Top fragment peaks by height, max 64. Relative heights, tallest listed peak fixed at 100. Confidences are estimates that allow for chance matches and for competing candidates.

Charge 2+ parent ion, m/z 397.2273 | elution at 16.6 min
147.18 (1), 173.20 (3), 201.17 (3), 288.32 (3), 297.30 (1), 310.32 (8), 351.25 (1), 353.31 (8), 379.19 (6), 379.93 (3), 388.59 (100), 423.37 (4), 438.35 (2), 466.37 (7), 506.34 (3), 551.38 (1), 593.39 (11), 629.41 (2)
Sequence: EAAVLYK
Probability correct: 0.98
Modified residues: none; Elemental formula: C37H60N8O11; Precursor mass error: +2.4 ppm; Backbone bonds with an ion: 4 of 6; Protein's organism: Homo sapiens; Measured neutral mass: 792.440 Da; Residues whose order the peaks leave open: E1-A2, A3-V4
Fragment annotation: prec-18(2+) = 388.59, y5 = 593.39, y2 = 310.32, b4-18 = 353.31, b5-18 = 466.37, y3 = 423.37, b2 = 201.17, a2 = 173.20, b6-18 = 629.41, y1 = 147.18

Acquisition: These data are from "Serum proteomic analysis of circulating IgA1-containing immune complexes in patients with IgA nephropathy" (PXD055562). Source species: Homo sapiens. Experimental condition: material: blood serum. enzyme=trypsin. The mass spectrometer was LTQ Orbitrap Velos. The fragment scans are low resolution (about ±0.5 m/z).